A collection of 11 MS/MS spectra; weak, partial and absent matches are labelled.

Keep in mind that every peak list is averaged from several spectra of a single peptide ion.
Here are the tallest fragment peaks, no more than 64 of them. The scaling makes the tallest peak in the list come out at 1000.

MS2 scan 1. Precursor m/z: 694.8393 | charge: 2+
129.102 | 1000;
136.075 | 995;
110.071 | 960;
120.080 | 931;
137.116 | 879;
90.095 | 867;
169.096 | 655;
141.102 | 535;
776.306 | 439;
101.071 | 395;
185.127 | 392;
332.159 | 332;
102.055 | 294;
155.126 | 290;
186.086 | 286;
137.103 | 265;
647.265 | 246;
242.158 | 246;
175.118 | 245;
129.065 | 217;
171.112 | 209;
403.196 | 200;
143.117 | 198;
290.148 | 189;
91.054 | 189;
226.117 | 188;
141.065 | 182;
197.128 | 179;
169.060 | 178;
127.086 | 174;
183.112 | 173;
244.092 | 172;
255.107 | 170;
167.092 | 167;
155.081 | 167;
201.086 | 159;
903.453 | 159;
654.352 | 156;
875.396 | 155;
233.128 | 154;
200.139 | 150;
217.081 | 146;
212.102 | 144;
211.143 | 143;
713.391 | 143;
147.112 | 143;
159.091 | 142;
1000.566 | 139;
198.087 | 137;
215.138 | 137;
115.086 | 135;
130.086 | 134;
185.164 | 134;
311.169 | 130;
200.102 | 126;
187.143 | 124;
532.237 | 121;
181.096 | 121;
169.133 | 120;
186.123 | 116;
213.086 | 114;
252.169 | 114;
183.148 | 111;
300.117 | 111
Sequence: GDAELAQSISMTR(+10), 0.90
Fragment assignments: 101.071 = Q immonium, 102.055 = E immonium, 185.127 = y1, 244.092 = b3, 903.453 = y8

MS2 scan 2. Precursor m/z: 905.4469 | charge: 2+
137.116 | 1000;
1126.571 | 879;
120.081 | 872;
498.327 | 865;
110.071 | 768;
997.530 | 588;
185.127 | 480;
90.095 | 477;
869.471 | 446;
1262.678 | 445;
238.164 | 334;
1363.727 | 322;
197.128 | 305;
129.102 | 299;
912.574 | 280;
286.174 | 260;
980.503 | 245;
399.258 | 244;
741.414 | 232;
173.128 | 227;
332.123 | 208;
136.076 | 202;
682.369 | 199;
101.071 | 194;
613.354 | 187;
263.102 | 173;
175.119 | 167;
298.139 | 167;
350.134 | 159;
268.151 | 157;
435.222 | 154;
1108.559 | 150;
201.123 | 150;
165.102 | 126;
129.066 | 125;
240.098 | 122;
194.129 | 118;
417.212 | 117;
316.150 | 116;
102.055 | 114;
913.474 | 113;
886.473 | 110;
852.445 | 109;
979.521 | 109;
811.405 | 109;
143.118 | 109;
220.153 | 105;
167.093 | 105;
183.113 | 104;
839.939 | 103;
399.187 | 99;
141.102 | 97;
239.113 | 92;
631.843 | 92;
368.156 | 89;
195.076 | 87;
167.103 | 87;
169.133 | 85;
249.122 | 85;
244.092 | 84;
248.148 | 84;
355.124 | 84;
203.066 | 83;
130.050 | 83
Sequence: FN(deam)SLTK(deam)EQQ(deam)QDVITR, 0.20; alternatively FN(deam)SLTK(deam)EQ(deam)QQDVITR, 0.20; alternatively FN(deam)SLTK(deam)EQQQ(deam)DVITR, 0.20
The doubt is over which residue is modified.
Fragment assignments (best match): 101.071 = Q immonium, 102.055 = E immonium, 120.081 = F immonium, 175.119 = y1, 263.102 = b2, 332.123 = b3-H2O, 350.134 = b3

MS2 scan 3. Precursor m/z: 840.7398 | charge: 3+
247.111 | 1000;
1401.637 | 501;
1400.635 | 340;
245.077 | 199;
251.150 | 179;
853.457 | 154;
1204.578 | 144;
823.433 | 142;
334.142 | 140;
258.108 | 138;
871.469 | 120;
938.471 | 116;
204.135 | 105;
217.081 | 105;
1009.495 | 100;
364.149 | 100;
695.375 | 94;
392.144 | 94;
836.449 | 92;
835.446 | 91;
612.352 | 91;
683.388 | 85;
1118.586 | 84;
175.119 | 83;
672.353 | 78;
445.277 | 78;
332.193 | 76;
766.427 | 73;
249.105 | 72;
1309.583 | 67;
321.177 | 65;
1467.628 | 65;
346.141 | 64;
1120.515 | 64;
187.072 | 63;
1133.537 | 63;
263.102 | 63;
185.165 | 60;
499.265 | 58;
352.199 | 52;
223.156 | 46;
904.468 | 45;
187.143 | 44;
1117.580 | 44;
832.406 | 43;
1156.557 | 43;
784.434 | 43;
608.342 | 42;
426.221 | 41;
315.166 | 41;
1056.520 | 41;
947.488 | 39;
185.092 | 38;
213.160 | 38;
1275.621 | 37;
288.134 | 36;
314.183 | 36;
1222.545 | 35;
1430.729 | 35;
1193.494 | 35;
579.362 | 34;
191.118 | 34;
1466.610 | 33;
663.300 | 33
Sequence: (fo)-RAASEAVKDAALSC(cam)DQFFVNHR, 0.55; alternatively RAAS(fo)EAVKDAALSC(cam)DQFFVNHR, 0.30
The doubt is over which residue is modified.
Fragment assignments (best match): 175.119 = y1, 426.221 = y3, 672.353 = y5, 823.433 = b8-H2O, 938.471 = b9-H2O, 947.488 = y7, 1009.495 = b10-H2O, 1222.545 = y9, 1309.583 = y10

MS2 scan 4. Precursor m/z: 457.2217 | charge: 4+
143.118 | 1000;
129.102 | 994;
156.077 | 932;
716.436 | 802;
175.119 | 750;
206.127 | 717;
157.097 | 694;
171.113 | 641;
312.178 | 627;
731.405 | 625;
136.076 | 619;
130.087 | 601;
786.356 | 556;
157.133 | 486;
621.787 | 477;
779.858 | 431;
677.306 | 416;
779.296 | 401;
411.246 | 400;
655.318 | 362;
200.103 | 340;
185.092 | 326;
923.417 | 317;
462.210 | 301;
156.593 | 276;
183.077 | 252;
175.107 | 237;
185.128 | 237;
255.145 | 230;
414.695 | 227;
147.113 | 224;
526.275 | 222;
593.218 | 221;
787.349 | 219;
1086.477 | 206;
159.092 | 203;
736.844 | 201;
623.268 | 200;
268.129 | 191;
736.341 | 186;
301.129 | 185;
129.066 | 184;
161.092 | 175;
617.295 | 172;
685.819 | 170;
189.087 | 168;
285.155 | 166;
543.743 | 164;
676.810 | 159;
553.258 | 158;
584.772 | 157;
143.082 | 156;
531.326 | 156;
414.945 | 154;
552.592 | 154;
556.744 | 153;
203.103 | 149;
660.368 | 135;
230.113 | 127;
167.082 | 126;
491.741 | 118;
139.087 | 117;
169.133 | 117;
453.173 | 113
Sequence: VAPSTQK(fo)YHMEDVHR, 0.98
Fragment assignments: 136.076 = Y immonium, 143.118 = a2, 156.593 = y2++, 157.097 = internal PS-CO, 161.092 = internal ST-CO, 167.082 = internal PS-H2O, 171.113 = b2, 175.119 = y1, 185.092 = internal PS, 189.087 = internal ST, 206.127 = y3++, 230.113 = internal TQ, 285.155 = internal QK(fo), 301.129 = internal YH, 312.178 = y2, 411.246 = y3, 414.695 = y13++++, 414.945 = y13++++ 13C, 462.210 = y7++, 526.275 = y4, 543.743 = y8++, 552.592 = y13+++, 621.787 = y9++, 655.318 = y5, 676.810 = y10-H2O++, 677.306 = y10-NH3++, 685.819 = y10++, 736.341 = y11++, 736.844 = y11++ 13C, 779.858 = y12++, 786.356 = y6, 787.349 = y6 13C, 923.417 = y7, 1086.477 = y8

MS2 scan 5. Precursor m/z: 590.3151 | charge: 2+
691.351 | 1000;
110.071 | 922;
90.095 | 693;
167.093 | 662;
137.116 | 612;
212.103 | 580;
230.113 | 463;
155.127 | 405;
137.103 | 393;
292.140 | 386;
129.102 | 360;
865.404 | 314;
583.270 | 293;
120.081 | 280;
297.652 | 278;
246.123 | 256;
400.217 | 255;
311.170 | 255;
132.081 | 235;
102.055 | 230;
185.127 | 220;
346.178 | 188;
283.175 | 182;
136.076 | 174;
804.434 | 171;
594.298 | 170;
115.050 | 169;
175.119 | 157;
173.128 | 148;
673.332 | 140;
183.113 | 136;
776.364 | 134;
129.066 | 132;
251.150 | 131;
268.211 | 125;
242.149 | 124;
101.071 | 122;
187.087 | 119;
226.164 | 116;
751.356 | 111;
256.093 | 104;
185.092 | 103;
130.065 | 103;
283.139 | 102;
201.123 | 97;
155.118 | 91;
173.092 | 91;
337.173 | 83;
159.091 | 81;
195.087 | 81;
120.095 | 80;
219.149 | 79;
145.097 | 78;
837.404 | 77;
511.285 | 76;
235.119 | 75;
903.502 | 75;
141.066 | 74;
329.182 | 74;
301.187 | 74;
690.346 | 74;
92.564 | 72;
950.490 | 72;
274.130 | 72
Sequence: GATVLPH(cam)GTGR(cam), 0.90
Fragment assignments: 101.071 = a2, 110.071 = H immonium, 129.066 = b2, 212.103 = b3-H2O, 230.113 = b3, 301.187 = a4, 311.170 = b4-H2O, 329.182 = b4, 950.490 = y8

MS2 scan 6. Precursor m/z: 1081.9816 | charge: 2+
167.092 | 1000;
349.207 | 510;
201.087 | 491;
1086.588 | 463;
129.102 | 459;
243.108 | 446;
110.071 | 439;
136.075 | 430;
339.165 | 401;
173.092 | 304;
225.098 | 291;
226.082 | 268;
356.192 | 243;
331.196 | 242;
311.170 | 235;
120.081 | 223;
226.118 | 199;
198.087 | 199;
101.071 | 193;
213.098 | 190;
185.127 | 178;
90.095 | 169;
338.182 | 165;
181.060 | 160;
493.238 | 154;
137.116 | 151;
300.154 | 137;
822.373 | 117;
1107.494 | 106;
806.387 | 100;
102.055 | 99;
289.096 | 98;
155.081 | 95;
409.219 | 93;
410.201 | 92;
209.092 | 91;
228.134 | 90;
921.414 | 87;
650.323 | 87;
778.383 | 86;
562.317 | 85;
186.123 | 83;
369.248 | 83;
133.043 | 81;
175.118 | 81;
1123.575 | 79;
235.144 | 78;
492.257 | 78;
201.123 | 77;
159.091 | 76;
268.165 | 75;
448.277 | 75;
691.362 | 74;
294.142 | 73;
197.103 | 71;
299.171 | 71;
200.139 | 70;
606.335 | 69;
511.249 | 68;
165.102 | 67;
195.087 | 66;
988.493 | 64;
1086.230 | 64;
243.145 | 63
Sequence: QNLATFC(cam)QTWDDENVH(cam)K, 0.35; alternatively QNLATFC(cam)QTWDDE(cam)NVHK, 0.10; alternatively QNLATFC(cam)QTWDD(cam)ENVHK, 0.10; alternatively QNLATFC(cam)QTWD(cam)DENVHK, 0.05
The doubt is over which residue is modified.
Fragment assignments (best match): 101.071 = a1, 102.055 = E immonium, 110.071 = H immonium, 120.081 = F immonium, 129.102 = y1-H2O, 133.043 = C(cam) immonium, 159.091 = W immonium, 225.098 = b2-H2O, 226.082 = b2-NH3, 243.108 = b2, 299.171 = internal NLA, 338.182 = b3-H2O, 339.165 = b3-NH3, 356.192 = b3, 409.219 = b4-H2O, 410.201 = b4-NH3, 511.249 = b5-NH3

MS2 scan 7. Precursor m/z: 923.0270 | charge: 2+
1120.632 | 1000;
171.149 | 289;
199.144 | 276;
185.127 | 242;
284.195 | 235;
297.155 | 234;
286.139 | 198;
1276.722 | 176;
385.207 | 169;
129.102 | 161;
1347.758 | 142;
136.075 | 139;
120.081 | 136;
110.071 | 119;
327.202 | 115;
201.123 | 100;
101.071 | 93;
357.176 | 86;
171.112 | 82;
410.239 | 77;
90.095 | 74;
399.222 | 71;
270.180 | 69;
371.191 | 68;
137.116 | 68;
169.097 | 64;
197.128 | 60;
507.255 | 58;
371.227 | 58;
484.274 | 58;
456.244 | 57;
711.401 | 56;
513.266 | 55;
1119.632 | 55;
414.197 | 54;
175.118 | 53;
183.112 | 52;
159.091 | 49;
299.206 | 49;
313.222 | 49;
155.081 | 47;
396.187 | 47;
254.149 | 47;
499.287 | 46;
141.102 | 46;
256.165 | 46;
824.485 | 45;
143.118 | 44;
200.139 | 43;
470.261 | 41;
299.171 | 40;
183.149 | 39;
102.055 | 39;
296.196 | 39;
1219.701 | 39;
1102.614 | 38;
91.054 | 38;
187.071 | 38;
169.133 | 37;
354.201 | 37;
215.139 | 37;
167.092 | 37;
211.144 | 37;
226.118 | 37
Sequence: VVADIAGVPAQINIAEVR(+10), 0.99
Fragment assignments: 101.071 = Q immonium, 102.055 = E immonium, 141.102 = internal PA-CO, 143.118 = internal VA-CO, 169.097 = internal PA, 169.133 = internal VP-CO, 171.112 = internal VA, 171.149 = a2, 185.127 = y1, 187.071 = internal AD, 197.128 = internal VP, 199.144 = b2, 254.149 = internal GVP, 270.180 = b3, 284.195 = y2, 286.139 = internal VAD, 297.155 = internal PAQ, 299.171 = internal NIA, 357.176 = internal DIAG, 371.191 = internal ADIA, 385.207 = b4, 399.222 = internal VADI, 410.239 = internal PAQI, 484.274 = y4, 711.401 = y6, 824.485 = y7, 1102.614 = y10-H2O, 1120.632 = y10, 1219.701 = y11, 1276.722 = y12, 1347.758 = y13

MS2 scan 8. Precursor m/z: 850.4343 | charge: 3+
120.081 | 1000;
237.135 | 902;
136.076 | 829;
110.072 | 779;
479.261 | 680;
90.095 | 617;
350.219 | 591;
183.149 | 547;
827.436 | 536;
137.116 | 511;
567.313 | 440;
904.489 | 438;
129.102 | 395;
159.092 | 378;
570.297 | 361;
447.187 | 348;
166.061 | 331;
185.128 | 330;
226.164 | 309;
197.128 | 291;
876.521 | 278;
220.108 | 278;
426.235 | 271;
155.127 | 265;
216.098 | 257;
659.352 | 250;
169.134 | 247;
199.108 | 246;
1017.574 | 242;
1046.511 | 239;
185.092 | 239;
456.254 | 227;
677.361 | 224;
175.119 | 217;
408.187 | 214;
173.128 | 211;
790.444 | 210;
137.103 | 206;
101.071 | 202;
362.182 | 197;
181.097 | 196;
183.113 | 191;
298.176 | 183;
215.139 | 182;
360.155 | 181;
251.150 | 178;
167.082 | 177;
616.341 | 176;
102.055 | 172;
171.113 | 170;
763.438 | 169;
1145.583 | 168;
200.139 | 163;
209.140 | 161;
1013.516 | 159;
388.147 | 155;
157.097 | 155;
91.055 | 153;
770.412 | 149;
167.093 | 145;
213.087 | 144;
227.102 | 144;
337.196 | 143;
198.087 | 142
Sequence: VHLEPTINLPLSN(deam)NWGSINTEAK(deam), 0.45; alternatively VHLEPTINLPLSNN(deam)WGSINTEAK(deam), 0.40
The doubt is over which residue is modified.
Fragment assignments (best match): 102.055 = E immonium, 110.072 = y2++, 159.092 = W immonium, 209.140 = a2, 237.135 = b2, 298.176 = internal PLS, 350.219 = b3, 426.235 = internal PTIN, 479.261 = b4, 659.352 = b6-H2O, 677.361 = b6, 790.444 = b7, 904.489 = b8, 1017.574 = b9

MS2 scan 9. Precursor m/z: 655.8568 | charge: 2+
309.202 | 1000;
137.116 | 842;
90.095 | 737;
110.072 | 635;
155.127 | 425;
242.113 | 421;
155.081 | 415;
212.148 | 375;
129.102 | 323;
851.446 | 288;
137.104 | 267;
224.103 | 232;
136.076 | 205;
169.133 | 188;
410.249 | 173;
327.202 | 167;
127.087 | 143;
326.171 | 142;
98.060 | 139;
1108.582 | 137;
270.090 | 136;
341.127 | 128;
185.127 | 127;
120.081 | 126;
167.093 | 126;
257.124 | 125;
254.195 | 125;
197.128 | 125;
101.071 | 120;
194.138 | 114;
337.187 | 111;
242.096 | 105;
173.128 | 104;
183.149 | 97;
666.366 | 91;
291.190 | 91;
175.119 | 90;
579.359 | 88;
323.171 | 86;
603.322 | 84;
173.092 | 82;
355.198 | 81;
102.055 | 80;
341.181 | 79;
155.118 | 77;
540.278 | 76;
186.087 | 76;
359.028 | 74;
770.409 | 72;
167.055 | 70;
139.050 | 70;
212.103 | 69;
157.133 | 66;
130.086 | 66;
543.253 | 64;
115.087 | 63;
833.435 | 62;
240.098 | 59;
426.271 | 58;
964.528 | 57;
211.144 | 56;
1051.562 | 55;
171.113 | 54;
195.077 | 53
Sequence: VPGSIGQNQ(me)TPGK(me), 0.60
Fragment assignments: 101.071 = Q immonium, 169.133 = a2, 197.128 = b2, 323.171 = b4-H2O, 341.181 = b4

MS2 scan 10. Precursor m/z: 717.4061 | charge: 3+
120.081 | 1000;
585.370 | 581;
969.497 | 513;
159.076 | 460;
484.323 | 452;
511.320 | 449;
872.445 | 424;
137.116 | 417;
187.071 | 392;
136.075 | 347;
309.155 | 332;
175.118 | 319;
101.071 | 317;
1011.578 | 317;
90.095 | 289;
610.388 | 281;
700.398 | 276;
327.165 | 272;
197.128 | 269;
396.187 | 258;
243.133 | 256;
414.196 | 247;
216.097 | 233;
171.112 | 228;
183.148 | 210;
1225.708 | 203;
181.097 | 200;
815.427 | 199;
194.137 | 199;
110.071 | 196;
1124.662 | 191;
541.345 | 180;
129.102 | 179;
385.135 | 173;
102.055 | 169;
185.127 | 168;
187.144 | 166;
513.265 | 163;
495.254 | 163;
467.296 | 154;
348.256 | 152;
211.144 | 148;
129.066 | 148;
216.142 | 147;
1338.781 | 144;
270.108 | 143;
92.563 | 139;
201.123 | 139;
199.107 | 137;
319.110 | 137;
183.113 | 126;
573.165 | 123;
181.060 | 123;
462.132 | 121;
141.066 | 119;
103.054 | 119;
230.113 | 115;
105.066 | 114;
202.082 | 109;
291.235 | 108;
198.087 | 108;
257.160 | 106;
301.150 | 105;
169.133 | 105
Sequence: DAIPTQSVLTITSNVVYGK(+8)K(+8), 0.90
Fragment assignments: 101.071 = Q immonium, 136.075 = Y immonium, 137.116 = y1-H2O, 159.076 = a2, 187.071 = b2, 291.235 = y2, 301.150 = internal SNV, 309.155 = internal PTQ-H2O, 327.165 = internal PTQ, 348.256 = y3, 414.196 = internal PTQS, 511.320 = y4, 513.265 = internal PTQSV, 610.388 = y5, 1011.578 = y9, 1124.662 = y10, 1225.708 = y11, 1338.781 = y12

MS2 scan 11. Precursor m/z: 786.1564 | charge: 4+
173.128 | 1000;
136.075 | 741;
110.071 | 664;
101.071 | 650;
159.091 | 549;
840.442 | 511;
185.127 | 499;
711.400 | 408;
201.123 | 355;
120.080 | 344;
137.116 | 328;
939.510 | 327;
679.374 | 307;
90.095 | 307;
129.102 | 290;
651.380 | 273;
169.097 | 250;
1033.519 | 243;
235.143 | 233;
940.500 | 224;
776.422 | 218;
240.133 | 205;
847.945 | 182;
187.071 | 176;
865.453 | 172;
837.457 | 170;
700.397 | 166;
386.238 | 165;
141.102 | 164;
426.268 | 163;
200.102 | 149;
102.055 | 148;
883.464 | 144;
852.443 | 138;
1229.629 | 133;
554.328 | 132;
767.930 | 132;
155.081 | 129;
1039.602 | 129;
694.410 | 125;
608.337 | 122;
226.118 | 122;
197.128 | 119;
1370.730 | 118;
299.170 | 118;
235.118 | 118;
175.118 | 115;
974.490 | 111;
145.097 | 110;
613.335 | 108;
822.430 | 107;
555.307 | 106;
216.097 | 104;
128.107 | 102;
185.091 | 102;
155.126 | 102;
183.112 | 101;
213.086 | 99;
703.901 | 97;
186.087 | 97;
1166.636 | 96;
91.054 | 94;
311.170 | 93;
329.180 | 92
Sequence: TVQPLMK(prop)DGAALGYSHGFNIVEVGEQIR(prop), 0.60
Fragment assignments: 101.071 = Q immonium, 102.055 = E immonium, 110.071 = H immonium, 120.080 = F immonium, 136.075 = Y immonium, 173.128 = a2, 183.112 = b2-H2O, 200.102 = internal GAA, 201.123 = b2, 311.170 = b3-H2O, 329.180 = b3, 837.457 = b7-NH3, 883.464 = b17-NH3++

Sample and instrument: The material is from Escherichia coli. Fragmentation type: HCD.